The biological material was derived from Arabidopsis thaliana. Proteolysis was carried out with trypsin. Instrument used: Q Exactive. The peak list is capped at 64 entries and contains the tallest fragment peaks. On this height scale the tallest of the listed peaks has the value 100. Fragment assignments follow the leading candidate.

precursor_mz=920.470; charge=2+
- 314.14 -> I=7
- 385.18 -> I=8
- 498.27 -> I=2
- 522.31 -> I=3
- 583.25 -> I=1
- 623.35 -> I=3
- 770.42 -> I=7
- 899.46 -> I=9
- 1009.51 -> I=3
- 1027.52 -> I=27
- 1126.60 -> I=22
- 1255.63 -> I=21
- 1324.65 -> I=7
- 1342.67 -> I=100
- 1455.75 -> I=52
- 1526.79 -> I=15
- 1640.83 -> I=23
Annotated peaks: y4 = 522.31, y5 = 623.35, y6 = 770.42, y7 = 899.46, y8 = 1027.52, y9 = 1126.60, y10 = 1255.63, y11 = 1342.67, y12 = 1455.75, y13 = 1526.79, y14 = 1640.83, b3 = 314.14, b4 = 385.18, b5 = 498.27, y8-H2O = 1009.51, y11-H2O = 1324.65
Best hit: AQNALSEVQEFTSFLR
Confidence: high
Mods: none
Calculated monoisotopic mass: 1838.9163 Da
Explained intensity: 100%
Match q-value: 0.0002
Measured neutral mass: 1838.925 Da